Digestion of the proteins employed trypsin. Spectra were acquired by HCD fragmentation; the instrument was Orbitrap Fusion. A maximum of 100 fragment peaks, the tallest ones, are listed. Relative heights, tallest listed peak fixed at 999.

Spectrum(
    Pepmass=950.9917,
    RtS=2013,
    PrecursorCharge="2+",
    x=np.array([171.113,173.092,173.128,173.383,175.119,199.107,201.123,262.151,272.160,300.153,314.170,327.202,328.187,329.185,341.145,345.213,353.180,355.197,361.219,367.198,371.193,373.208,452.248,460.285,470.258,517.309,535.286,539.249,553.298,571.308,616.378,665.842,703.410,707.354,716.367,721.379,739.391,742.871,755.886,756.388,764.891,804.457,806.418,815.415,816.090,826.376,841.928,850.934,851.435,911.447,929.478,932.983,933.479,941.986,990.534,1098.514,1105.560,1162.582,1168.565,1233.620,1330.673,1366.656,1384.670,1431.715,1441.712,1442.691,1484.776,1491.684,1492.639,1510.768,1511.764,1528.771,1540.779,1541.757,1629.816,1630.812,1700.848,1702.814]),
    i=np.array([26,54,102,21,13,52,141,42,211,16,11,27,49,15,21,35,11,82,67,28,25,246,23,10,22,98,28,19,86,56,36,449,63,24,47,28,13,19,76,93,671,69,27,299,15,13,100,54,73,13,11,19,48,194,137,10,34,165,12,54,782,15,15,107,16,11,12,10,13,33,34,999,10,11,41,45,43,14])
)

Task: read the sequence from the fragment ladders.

The neutral mass of the precursor (m/z 950.9917, 2+) is 1899.969 Da.

y series read C-terminus first; origin at water plus a proton (19.018):
y1 175.119: +156.101 = R
y2 262.151: +87.032 = S
y3 361.219: +99.068 = V
y4 460.285: +99.066 = V
y5 517.309: +57.024 = G
y6 616.378: +99.069 = V
y7 703.410: +87.032 = S
y8 804.457: +101.047 = T
y9 990.534: +186.077 = W
y10 1105.560: +115.026 = D
y11 1162.582: +57.022 = G
y12 1233.620: +71.038 = A
y13 1330.673: +97.053 = P
y14 1431.715: +101.042 = T
y15 1528.771: +97.056 = P
y16 1629.816: +101.045 = T
y17 1700.848: +71.032 = A
Gap from the last y ion to MH+: 200.13 = a gap consistent with L/I + S, or T + V

b series, reading in from the N-terminus, initial value a proton (1.007):
b2 201.123: +200.116 = a gap consistent with L/I + S, or T + V
b3 272.160: +71.037 = A
b4 373.208: +101.048 = T
b5 470.258: +97.050 = P
b6 571.308: +101.050 = T
b8 739.391: +168.083 = a gap consistent with A + P
b10 911.447: +172.056 = a gap consistent with D + G
b? 1384.670: +473.223 = a stretch of undetermined residues

Result: (200.116 Da)ATPTPAGDWTSVGVVSR, incomplete where a mass is shown.

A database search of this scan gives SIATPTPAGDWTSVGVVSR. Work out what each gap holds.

SI weighs 200.116, for the gap of 200.116.
The peptide's calculated mass is 1899.969 Da.

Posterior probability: 99%
What each peak is:
175.119,y1
262.151,y2
361.219,y3
460.285,y4
517.309,y5
616.378,y6
703.410,y7
804.457,y8
990.534,y9
1105.560,y10
1162.582,y11
1233.620,y12
1330.673,y13
665.842,y13²⁺
1431.715,y14
716.367,y14²⁺
1528.771,y15
764.891,y15²⁺
1629.816,y16
815.415,y16²⁺
1700.848,y17
850.934,y17²⁺
201.123,b2
272.160,b3
373.208,b4
470.258,b5
571.308,b6
739.391,b8
911.447,b10
1384.670,b14
707.354,y14-H2O²⁺
1510.768,y15-H2O
755.886,y15-H2O²⁺
806.418,y16-H2O²⁺
841.928,y17-H2O²⁺
355.197,b4-H2O
452.248,b5-H2O
553.298,b6-H2O
1366.656,b14-H2O
173.128,a2
345.213,a4
941.986,precursor-H2O²⁺
171.113,internal TP-CO
173.092,internal AT
199.107,internal TP
300.153,internal TPT
341.145,internal PAGD
367.198,internal PTPA
371.193,internal ATPT
539.249,internal PTPAGD
756.388,y15-H2O²⁺ iso1
851.435,y17²⁺ iso1
1511.764,y15-H2O iso1
1630.812,y16 iso1